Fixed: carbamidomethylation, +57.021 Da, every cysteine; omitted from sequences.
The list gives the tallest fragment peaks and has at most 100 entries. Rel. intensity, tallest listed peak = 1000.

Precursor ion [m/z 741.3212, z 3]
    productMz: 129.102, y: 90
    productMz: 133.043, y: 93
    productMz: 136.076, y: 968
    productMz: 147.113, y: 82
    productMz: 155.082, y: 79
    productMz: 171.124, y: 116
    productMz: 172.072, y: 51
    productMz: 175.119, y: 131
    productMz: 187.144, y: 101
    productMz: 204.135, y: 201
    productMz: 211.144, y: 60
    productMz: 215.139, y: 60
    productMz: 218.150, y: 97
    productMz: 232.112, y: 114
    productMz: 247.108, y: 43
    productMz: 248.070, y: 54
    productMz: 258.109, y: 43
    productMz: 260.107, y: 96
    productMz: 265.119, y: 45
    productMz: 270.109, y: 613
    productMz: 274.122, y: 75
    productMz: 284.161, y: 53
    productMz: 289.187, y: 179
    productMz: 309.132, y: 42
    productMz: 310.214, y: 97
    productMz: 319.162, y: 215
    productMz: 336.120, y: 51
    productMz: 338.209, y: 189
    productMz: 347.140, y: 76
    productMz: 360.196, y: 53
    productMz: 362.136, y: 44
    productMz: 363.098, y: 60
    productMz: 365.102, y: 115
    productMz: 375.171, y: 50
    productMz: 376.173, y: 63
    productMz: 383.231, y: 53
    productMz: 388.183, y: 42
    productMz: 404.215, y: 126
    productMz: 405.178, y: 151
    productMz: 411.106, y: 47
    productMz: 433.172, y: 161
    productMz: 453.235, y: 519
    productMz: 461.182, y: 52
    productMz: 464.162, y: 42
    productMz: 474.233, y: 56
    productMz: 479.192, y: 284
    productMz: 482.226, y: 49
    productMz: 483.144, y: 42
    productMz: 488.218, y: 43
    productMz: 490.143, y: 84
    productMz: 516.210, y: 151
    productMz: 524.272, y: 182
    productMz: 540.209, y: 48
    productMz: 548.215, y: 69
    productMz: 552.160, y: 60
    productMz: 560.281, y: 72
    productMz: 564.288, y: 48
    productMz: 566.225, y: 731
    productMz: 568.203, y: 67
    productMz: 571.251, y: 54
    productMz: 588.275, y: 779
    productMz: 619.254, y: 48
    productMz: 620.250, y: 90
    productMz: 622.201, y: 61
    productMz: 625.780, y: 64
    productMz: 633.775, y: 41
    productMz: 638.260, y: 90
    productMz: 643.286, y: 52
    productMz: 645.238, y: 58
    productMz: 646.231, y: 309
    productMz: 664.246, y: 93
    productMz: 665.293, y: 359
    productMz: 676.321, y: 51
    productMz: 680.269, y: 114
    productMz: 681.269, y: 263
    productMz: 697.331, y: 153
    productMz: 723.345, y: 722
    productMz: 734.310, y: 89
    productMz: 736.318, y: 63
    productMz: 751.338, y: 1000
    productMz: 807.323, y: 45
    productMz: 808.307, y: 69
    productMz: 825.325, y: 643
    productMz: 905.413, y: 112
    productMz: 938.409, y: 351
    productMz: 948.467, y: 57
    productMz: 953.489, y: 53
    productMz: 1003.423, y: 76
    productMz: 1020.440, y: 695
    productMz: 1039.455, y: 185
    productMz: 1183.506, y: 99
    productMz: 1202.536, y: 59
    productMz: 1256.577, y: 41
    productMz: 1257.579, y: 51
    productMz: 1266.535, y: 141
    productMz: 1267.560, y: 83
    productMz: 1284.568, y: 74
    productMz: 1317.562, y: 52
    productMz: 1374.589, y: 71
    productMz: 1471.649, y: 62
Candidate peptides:
* RESTNYPGDYTLCVSCDGK: 0.99
PTMs: only the fixed ones | Mass error: +0.1 ppm | Intensity explained: 66% | Bond coverage: 14 of 18 | From protein: Tyrosine-protein kinase CSK (CSK, P41240) | Position in protein: 107-125 | Species: Homo sapiens
Labelled peaks: 147.113 (y1), 204.135 (y2), 319.162 (y3), 479.192 (y4), 566.225 (y5), 665.293 (y6), 825.325 (y7), 938.409 (y8), 1039.455 (y9), 736.318 (y13²⁺), 474.233 (b4), 588.275 (b5), 751.338 (b6), 376.173 (b6²⁺), 905.413 (b8), 1020.440 (b9), 1183.506 (b10), 129.102 (y1-H2O), 461.182 (y4-H2O), 548.215 (y5-H2O), 571.251 (b5-NH3), 734.310 (b6-NH3), 1003.423 (b9-NH3), 1266.535 (b11-H2O), 633.775 (b11-H2O²⁺), 560.281 (a5), 723.345 (a6), 155.082 (int PG), 187.144 (int TL-CO), 215.139 (int TL), 232.112 (int CV-CO), 247.108 (int YT-H2O), 248.070 (int SC), 260.107 (int CV), 265.119 (int YT), 270.109 (int PGD), 274.122 (int LC), 336.120 (int GDY), 347.140 (int CVS), 363.098 (int SCD), 375.171 (int TLC), 433.172 (int YPGD), 133.043 (immonium C(cam)), 136.076 (immonium Y)

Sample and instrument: Sampled organism(s): Homo sapiens. Conditions of this sample: clinical group: histologically normal; time: adult; material: monocytes; extract: basic reversed-phase peptide fractionation; method: basic reversed-phase fractionation, LTQ Orbitrap Elite; fraction: 20. Fragmentation was carried out by HCD.